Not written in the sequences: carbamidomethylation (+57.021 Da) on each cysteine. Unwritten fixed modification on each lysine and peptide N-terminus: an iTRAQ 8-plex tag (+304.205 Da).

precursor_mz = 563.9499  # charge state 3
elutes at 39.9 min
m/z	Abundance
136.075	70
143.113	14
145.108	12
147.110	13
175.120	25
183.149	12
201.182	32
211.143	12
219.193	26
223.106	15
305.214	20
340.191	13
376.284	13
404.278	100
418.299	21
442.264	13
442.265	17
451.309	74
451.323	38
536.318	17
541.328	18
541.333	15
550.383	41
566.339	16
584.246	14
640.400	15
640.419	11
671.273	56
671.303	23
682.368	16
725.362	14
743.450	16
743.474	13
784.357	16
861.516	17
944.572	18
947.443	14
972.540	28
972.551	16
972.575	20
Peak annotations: 136.075 immonium Y, 175.120 y1, 376.284 a1, 404.278 b1, 584.246 y4, 671.273 y5, 743.450 b4, 784.357 y6, 947.443 y7
Best hit: VPLEYISYMDR (confidence 0.99)
Modifications: only the fixed ones | Formula: C70[13C]7H120N17[15N]O22S | Theoretical neutral mass: 1688.8750 Da | Precursor mass error: -27.9 ppm | Share of listed intensity explained: 34% | Cleavages seen: 6 of 10 | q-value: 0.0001 | Order not fixed by the main ion series: P2-E4, Y8-D10

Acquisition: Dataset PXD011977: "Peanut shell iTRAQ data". The origin of the sample is Arachis hypogaea. Sample details: run type: fraction series; material: shell; extract: high-pH reversed-phase peptide fraction; itraq channels: mixed treatment conditions. The digest was prepared with trypsin. MS/MS acquired on TripleTOF 5600.